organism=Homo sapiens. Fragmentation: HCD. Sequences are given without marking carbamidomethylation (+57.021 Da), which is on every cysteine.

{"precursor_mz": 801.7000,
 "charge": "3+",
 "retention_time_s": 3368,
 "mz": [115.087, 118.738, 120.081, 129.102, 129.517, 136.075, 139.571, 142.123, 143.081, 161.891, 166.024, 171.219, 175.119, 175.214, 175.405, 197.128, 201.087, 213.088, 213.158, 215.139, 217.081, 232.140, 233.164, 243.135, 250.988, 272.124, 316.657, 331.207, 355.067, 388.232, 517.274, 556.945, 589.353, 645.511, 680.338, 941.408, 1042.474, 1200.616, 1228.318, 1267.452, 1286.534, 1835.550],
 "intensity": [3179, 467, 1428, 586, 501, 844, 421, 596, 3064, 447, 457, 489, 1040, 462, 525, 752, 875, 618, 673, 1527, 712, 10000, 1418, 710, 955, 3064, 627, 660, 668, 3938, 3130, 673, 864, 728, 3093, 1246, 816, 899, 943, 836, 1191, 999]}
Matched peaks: 175.119 is y1 +R; 232.140 is y2 +G; 331.207 is y3 +V; 388.232 is y4 +G; 517.274 is y5 +E; 680.338 is y6 +Y; 941.408 is y8 +NM[+15.9949]; 1042.474 is y9 +T; 1286.534 is y11 +DE; 215.139 is b2 +LT; 197.128 is b2-H2O; 213.158 is int LV; 217.081 is int TD; 243.135 is int EI; 136.075 is imm. Y
Candidate: LTDTEIMTLVDETNM[+15.9949]YEGVGR, probability 0.90
Elemental formula: C100H163N25O39S2
Theoretical neutral mass: 2402.0981 Da
Intensity explained: 53%
Protein: Prefoldin subunit 1 (PFDN1, O60925)
Residues: 46-66
Taxon: Homo sapiens